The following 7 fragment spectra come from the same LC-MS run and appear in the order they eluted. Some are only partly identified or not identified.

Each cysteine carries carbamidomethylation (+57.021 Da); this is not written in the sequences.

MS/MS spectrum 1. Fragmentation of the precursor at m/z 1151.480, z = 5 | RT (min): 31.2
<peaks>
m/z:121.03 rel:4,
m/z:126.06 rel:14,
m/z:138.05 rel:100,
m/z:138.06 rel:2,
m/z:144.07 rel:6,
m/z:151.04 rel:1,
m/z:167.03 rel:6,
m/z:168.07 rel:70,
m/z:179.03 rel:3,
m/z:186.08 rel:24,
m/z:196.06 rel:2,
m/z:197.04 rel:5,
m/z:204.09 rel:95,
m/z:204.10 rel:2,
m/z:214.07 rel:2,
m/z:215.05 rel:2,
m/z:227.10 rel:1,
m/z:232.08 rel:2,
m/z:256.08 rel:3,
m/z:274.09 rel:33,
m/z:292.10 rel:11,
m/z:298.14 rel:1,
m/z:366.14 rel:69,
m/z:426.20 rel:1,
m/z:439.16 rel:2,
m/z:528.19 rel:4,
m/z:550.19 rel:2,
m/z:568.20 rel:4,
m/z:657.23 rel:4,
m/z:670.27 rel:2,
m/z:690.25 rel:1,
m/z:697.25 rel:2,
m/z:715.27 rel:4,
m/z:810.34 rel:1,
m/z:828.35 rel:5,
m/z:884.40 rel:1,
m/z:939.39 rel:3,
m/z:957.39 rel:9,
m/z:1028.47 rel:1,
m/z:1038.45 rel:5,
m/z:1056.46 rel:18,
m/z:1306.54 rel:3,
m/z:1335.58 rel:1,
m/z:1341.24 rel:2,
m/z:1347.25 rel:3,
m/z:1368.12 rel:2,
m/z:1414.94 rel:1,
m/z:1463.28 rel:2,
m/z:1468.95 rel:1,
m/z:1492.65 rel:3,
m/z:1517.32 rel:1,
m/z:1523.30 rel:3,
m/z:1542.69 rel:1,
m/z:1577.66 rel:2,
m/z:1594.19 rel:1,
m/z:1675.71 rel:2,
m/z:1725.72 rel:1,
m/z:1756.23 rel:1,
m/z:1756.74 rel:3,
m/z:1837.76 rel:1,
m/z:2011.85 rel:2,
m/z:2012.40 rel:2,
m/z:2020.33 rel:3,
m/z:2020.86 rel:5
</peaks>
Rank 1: EGDHEFLEVPEAQEDVEATFPVHQPGNYSCSYR with an N-glycan of about 1915 Da, composition not settled, taking the precursor as the M+2 isotope peak
Confidence in the match: probable, 90%
Assigned peaks: oxonium HexNAc fragment 138.05, oxonium HexNAc fragment 144.07, oxonium HexNAc-2H2O 168.07, oxonium HexNAc-H2O 186.08, oxonium HexNAc 204.09, y3-H2O²⁺ 204.10, internal-PE 227.10, internal-PEA 298.14, oxonium HexHexNAc 366.14, internal-PEAQ 426.20, b4 439.16, oxonium Hex2HexNAc 528.19, b5-H2O 550.19, b5 568.20, internal-PEAQED 670.27, b6-H2O 697.25, b6 715.27, b7-H2O 810.34, b7 828.35, b8-H2O 939.39, b8 957.39, a9 1028.47, b9-H2O 1038.45, b9 1056.46, b12-H2O 1335.58, Y1³⁺ 1347.25, Y2³⁺ 1414.94, b15 1725.72

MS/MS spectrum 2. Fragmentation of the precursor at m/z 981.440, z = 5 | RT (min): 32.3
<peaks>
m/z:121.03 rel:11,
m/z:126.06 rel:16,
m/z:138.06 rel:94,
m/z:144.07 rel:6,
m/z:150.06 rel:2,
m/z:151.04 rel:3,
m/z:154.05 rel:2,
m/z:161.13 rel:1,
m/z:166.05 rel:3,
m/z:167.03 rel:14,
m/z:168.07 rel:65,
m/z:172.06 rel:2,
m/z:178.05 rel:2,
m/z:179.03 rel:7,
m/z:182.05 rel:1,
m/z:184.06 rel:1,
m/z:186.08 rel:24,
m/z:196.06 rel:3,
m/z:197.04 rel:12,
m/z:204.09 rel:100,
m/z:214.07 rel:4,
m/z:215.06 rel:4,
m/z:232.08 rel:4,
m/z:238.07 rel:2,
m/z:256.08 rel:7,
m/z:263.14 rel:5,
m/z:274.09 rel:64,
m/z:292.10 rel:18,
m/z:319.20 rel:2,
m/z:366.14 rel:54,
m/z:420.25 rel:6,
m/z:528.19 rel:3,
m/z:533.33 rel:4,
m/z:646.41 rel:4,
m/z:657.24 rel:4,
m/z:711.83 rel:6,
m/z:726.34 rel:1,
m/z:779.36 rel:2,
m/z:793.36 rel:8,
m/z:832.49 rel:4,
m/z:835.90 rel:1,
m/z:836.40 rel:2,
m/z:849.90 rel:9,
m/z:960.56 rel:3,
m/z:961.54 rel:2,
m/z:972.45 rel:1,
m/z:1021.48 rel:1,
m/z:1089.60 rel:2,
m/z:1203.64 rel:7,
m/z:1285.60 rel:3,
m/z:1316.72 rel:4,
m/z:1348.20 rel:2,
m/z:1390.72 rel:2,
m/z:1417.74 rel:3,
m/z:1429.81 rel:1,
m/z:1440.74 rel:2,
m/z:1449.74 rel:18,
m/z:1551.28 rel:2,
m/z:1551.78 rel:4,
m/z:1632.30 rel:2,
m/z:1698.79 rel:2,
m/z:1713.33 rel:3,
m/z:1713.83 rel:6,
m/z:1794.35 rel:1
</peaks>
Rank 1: M(+15.99)VSHHNLTTGATLINEQWLLTTAK plus an N-glycan near 2206 Da; its composition is open, taking the precursor as the M+2 isotope peak
Confidence in the match: probable, 90%
Assigned peaks: oxonium HexNAc fragment 138.06, oxonium HexNAc fragment 144.07, oxonium HexNAc-2H2O 168.07, oxonium HexNAc-H2O 186.08, oxonium HexNAc 204.09, oxonium NeuAc-H2O 274.09, oxonium NeuAc 292.10, y3 319.20, oxonium HexHexNAc 366.14, y4 420.25, oxonium Hex2HexNAc 528.19, y5 533.33, y6 646.41, oxonium HexHexNAcNeuAc 657.24, y7 832.49, y8 960.56, y9 1089.60, y10 1203.64, y11 1316.72, Y0²⁺ 1348.20, y12 1429.81, Y1²⁺ 1449.74, Y2²⁺ 1551.28, Y2²⁺+i 1551.78, Y3²⁺ 1632.30, Y4²⁺ 1713.33, Y4²⁺+i 1713.83, Y5²⁺ 1794.35

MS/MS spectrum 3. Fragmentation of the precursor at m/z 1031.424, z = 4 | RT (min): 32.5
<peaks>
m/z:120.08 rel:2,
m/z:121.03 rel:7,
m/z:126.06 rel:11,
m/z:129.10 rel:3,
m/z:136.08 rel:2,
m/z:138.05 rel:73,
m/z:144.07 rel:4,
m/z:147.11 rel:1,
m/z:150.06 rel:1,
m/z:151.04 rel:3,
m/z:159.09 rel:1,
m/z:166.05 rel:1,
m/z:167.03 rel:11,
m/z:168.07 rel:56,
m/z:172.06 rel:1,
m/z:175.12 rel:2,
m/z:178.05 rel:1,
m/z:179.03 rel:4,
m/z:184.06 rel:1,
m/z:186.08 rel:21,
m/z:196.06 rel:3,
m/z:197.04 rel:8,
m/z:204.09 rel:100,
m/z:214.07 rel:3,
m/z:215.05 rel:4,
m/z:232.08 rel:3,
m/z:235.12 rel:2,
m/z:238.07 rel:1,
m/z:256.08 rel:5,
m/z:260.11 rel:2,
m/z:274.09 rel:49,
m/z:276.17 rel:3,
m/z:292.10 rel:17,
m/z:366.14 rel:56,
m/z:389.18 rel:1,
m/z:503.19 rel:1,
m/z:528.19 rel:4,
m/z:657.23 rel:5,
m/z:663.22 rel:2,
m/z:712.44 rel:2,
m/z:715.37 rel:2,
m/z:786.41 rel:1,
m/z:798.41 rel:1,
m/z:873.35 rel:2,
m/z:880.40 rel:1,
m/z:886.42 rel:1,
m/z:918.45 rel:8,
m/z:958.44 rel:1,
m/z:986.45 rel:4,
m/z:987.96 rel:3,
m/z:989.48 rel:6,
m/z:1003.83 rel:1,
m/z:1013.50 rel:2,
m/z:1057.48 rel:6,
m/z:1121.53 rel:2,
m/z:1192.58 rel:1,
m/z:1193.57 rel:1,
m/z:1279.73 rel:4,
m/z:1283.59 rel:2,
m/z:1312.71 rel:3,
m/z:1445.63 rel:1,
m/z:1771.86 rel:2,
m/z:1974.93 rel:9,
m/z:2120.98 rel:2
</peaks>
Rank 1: VCQDCPLLAPLN(+2350.83)DTR
Confidence in the match: probable, 90%
Monoisotopic mass: 4121.6696 Da | Matched intensity: 79% | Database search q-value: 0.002 | Order not shown by the fragments: V1-C2, Q3-D4, P6-L7, P10-D13
Assigned peaks: oxonium HexNAc fragment 138.05, oxonium HexNAc fragment 144.07, oxonium HexNAc-2H2O 168.07, y1 175.12, oxonium HexNAc-H2O 186.08, oxonium HexNAc 204.09, b2 260.11, oxonium NeuAc-H2O 274.09, y2 276.17, oxonium NeuAc 292.10, oxonium HexHexNAc 366.14, b4 503.19, oxonium Hex2HexNAc 528.19, oxonium HexHexNAcNeuAc 657.23, b5 663.22, y6 715.37, y7 786.41, b7 873.35, Y0²⁺ 886.42, b8 986.45, Y1²⁺ 987.96, b9 1057.48, Y0 1771.86, Y1 1974.93, Y1+Fuc 2120.98

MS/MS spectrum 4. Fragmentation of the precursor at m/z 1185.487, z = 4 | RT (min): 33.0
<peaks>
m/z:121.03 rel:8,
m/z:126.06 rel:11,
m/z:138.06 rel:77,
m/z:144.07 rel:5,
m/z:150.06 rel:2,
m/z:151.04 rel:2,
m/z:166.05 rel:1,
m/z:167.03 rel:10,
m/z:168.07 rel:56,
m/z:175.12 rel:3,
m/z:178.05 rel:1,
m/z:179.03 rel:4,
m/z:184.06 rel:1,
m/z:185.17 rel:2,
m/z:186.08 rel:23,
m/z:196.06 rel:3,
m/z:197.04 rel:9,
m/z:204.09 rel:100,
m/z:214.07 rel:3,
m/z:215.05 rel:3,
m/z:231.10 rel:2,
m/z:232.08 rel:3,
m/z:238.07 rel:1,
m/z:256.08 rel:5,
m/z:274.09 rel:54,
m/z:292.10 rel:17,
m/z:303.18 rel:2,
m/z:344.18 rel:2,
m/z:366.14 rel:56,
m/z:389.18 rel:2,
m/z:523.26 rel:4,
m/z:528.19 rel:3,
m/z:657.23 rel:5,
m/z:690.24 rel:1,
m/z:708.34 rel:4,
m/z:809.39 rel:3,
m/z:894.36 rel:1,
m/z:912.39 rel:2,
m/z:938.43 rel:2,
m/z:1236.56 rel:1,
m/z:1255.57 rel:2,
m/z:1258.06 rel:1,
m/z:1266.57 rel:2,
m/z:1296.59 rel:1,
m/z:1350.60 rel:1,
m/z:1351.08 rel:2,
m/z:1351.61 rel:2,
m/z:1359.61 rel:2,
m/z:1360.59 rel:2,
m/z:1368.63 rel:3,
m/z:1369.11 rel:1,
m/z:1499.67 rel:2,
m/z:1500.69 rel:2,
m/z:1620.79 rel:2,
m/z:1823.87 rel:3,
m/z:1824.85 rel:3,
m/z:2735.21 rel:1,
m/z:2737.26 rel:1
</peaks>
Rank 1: TELFSSSCPGGIMLN(+2204.77)ETGQGYQR as its M+2 isotope
Confidence in the match: probable, 90%
Monoisotopic mass: 4735.9145 Da | Matched intensity: 81% | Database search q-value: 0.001 | Order not shown by the fragments: T1-E2, F4-C8, P9-I12, M13-N15, G18-Q19, G20-Y21
Assigned peaks: oxonium HexNAc fragment 138.06, oxonium HexNAc fragment 144.07, oxonium HexNAc-2H2O 168.07, y1 175.12, oxonium HexNAc-H2O 186.08, oxonium HexNAc 204.09, b2 231.10, oxonium NeuAc-H2O 274.09, oxonium NeuAc 292.10, y2 303.18, b3 344.18, oxonium HexHexNAc 366.14, y4 523.26, oxonium Hex2HexNAc 528.19, oxonium HexHexNAcNeuAc 657.23, y6 708.34, y7 809.39, b8-H2O 894.36, y8 938.43, b12 1236.56, Y0²⁺ 1266.57, y11 1296.59, y15 1620.79, Y1 2735.21

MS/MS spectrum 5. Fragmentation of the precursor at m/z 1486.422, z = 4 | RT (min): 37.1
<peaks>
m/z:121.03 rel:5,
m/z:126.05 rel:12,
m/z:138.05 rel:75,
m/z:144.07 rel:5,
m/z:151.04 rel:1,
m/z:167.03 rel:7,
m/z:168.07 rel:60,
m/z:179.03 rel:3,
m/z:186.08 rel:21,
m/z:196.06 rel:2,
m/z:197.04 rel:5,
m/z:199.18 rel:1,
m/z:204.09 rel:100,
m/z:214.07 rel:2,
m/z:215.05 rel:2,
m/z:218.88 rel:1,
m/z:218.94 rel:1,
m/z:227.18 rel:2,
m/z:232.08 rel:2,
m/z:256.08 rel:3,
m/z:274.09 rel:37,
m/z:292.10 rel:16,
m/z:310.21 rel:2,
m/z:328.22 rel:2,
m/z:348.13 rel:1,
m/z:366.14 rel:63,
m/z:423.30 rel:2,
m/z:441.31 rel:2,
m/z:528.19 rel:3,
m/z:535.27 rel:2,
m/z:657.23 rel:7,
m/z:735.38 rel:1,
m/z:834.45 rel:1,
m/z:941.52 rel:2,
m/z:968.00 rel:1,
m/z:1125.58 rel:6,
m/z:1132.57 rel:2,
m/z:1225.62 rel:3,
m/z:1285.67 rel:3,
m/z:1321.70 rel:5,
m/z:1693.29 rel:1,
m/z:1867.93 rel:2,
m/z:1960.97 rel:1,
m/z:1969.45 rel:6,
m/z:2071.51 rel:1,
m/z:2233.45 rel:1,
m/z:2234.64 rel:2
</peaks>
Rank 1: unidentified

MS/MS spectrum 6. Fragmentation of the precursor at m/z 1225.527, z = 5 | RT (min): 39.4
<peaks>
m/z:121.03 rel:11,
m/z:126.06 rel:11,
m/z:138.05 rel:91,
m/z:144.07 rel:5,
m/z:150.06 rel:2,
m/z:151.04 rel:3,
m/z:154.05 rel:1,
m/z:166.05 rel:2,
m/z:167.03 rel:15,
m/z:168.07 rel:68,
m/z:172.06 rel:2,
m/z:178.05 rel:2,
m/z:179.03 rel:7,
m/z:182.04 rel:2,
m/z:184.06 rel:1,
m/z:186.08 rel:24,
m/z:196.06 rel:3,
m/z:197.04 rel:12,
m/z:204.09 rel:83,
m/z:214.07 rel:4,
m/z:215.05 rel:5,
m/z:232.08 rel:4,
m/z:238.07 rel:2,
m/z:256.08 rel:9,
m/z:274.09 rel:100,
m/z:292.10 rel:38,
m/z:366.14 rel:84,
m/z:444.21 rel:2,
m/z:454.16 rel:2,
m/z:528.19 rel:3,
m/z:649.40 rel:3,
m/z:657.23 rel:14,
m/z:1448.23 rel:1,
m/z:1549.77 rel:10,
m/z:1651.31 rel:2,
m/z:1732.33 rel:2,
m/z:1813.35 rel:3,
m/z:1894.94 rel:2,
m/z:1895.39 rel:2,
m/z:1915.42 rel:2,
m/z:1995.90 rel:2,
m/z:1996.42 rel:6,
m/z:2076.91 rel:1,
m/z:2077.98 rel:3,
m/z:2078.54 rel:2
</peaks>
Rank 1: not identified

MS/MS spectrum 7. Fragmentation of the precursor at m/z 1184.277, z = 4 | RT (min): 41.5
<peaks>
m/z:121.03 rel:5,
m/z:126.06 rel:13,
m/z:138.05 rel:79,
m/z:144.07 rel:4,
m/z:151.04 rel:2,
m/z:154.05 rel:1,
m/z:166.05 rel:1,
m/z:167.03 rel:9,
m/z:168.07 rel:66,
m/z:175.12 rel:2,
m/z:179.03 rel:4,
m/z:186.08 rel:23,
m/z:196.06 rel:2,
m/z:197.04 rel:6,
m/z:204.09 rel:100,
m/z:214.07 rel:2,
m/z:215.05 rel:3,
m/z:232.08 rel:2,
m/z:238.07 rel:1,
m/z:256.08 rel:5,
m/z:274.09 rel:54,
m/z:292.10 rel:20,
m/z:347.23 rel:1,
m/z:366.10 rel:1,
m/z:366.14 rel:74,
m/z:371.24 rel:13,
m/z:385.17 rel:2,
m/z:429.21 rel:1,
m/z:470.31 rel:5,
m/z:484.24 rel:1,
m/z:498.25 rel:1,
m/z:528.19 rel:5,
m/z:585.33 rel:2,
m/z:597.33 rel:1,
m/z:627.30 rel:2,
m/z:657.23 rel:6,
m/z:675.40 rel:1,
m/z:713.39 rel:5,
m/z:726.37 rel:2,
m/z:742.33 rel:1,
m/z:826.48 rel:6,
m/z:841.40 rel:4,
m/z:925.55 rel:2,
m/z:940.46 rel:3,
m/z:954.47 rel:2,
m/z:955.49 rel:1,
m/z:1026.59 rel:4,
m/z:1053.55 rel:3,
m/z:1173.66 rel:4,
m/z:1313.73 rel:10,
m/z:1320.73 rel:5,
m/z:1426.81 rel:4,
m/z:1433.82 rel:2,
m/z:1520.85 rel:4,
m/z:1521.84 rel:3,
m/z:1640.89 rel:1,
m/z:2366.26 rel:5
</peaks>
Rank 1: no peptide assigned

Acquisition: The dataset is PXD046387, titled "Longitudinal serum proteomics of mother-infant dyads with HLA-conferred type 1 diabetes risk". This sample is of Homo sapiens origin. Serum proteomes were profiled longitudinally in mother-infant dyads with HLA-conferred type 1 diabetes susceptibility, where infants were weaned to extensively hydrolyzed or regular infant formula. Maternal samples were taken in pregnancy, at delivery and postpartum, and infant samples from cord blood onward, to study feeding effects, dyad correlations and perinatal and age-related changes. Sample details: material: serum; clinical group: HLA-conferred type 1 diabetes risk; time: time of delivery. The proteins were cleaved with trypsin. Which instrument and fragmentation? Q Exactive HF and HCD.